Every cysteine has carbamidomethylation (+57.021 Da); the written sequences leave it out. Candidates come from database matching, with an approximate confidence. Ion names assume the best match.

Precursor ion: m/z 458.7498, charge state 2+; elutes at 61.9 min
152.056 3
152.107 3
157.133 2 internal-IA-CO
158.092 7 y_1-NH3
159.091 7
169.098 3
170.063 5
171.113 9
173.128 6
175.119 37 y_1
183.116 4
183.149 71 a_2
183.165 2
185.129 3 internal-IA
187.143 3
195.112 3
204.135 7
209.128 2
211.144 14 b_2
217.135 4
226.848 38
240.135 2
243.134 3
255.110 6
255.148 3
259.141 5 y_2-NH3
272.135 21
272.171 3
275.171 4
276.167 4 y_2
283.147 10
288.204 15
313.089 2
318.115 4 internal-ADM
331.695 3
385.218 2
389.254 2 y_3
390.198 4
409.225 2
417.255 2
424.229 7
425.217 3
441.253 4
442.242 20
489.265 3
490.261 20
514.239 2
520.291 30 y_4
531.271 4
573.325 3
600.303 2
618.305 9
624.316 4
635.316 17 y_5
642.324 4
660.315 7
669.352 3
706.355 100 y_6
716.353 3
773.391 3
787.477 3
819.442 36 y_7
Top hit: PIADMLTR (near certain, 99%)
PTMs: none; Elemental formula: C39H69N11O12S; Backbone bonds with an ion: 7 of 7; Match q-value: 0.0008; Protein match: Small ribosomal subunit protein uS8 (rpsH, P0A7W9); Neutral mass: 915.485 Da

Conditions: Sample: Escherichia coli. Conditions of this sample: material: cells. The digesting enzyme was trypsin. How were the ions fragmented? By HCD.